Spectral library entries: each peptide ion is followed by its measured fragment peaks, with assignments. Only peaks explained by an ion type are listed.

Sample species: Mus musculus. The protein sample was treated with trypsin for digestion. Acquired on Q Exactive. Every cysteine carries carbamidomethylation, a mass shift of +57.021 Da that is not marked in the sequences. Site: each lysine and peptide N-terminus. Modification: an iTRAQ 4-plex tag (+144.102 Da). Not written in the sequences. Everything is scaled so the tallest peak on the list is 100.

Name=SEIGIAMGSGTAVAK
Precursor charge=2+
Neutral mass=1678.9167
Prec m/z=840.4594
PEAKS
145.11:35 [tag ion],204.15:9 [a1],232.14:17 [b1],242.15:6 [GIA internal],291.21:100 [y1],
333.19:24 [a2],361.18:80 [b2],362.25:70 [y2],446.27:15 [a3],461.32:24 [y3],
474.27:28 [b3],531.29:98 [b4],532.36:16 [y4],616.38:13 [y5-NH3],644.38:31 [b5],
690.43:10 [y6],715.41:29 [b6],777.46:8 [y7],834.48:19 [y8],965.52:11 [y9],
1036.56:17 [y10],1206.67:7 [y12]
END
Confidence: 90%

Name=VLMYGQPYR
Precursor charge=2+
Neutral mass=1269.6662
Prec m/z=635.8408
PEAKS
101.07:6 [Imm-Q],112.09:5 [Imm-R-NH3],136.08:41 [Imm-Y],145.11:80 [tag ion],158.09:12 [y1-NH3],
175.12:59 [y1],216.18:26 [a1],217.14:5 [LM-CO internal],233.13:18 [PY-CO internal],244.18:38 [b1],
245.13:5 [LM internal],261.12:15 [PY internal],267.12:9 [MY-CO internal],295.11:6 [MY internal],321.16:19 [y2-NH3],
338.18:5 [y2],349.15:9 [YGQ internal],357.26:28 [b2],418.21:70 [y3-NH3],435.23:22 [y3],
460.31:10 [a3],488.30:21 [b3],620.31:23 [y5],651.37:7 [b4],708.39:6 [b5],
783.38:50 [y6],836.45:6 [b6],914.42:56 [y7],1027.50:100 [y8]
END
Confidence: 99%

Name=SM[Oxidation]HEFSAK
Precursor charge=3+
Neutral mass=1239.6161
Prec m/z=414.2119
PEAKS
102.06:37 [Imm-E],110.07:94 [Imm-H],120.08:58 [Imm-F],145.11:32 [tag ion],204.15:10 [a1],
232.14:19 [b1],258.62:17 [b3++],291.21:100 [y1],315.18:23 [b2-CH4SO],323.14:8 [b4++],
362.25:55 [y2],379.18:19 [b2],431.27:7 [y3-H2O],449.29:70 [y3],452.24:21 [b3-CH4SO],
488.24:25 [a3],516.24:20 [b3],581.28:9 [b4-CH4SO],596.35:27 [y4],707.39:7 [y5-H2O]
END
Confidence: 99%

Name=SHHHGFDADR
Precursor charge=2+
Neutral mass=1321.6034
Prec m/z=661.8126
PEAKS
110.07:43 [Imm-H],145.11:8 [tag ion],175.12:100 [y1],232.14:10 [b1],247.13:13 [HH-CO internal],
275.13:28 [HH internal],341.21:18 [a2],351.19:14 [b2-H2O],361.18:77 [y3],369.20:38 [b2],
457.18:14 [HGFD internal],476.21:11 [y4],478.27:37 [a3],481.72:11 [b7++],680.30:55 [y6],
800.34:16 [y7-NH3],817.36:96 [y7],954.43:39 [y8]
END
Confidence: 90%

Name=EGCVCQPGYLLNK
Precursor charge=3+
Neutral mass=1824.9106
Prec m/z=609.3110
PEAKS
101.07:10 [Imm-Q],133.04:31 [Imm-C(cam)],136.08:62 [Imm-Y],145.11:35 [tag ion],155.08:28 [PG internal],
246.16:16 [a1],274.15:13 [b1],289.10:16 [CQ internal],291.21:55 [y1],318.14:34 [PGY internal],
388.23:24 [y2-NH3],405.26:100 [y2],431.23:10 [PGYL internal],463.21:20 [a3],491.20:96 [b3],
518.34:94 [y3],562.28:28 [a4],590.27:89 [b4],631.43:56 [y4],722.31:15 [a5],
750.30:33 [b5],794.49:17 [y5],850.37:12 [a6],851.51:21 [y6],878.36:59 [b6],
948.56:41 [y7],1015.41:8 [b8-NH3],1032.44:24 [b8]
END
Confidence: 99%

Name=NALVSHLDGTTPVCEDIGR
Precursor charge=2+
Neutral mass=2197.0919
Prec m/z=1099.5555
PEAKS
110.07:7 [Imm-H],145.11:6 [tag ion],158.09:5 [y1-NH3],169.13:4 [PV-CO internal],175.12:19 [y1],
197.10:2 [SH-CO internal],197.13:4 [PV internal],215.11:5 [y2-NH3],223.15:4 [HL-CO internal],225.10:12 [SH internal],
231.16:4 [a1],232.14:6 [y2],251.15:4 [HL internal],259.15:25 [b1],290.08:3 [CE internal],
302.19:10 [a2],324.17:3 [VSH internal],328.20:4 [y3-NH3],330.19:68 [b2],338.18:5 [SHL internal],
345.22:64 [y3],357.16:4 [PVC internal],366.18:4 [HLD internal],405.11:15 [CED internal],415.28:49 [a3],
426.25:3 [b3-NH3],443.27:100 [b3],453.21:3 [SHLD internal],460.25:12 [y4],486.20:4 [PVCE internal],
514.35:8 [a4],518.19:2 [CEDI internal],542.34:37 [b4],589.29:3 [y5],601.23:18 [PVCED internal],
611.36:26 [b5-H2O],629.38:18 [b5],714.31:3 [PVCEDI internal],738.44:9 [a6],748.43:8 [b6-H2O],
749.33:7 [y6],766.43:8 [b6],928.42:4 [y8-NH3],945.45:23 [y8],994.54:5 [b8],
1046.49:8 [y9],1134.60:3 [b10-H2O],1147.54:4 [y10],1186.55:4 [y11-H2O],1204.56:54 [y11],
1302.57:3 [y12-NH3],1319.59:15 [y12],1432.68:11 [y13],1569.73:5 [y14],1656.75:7 [y15]
END
Confidence: 99%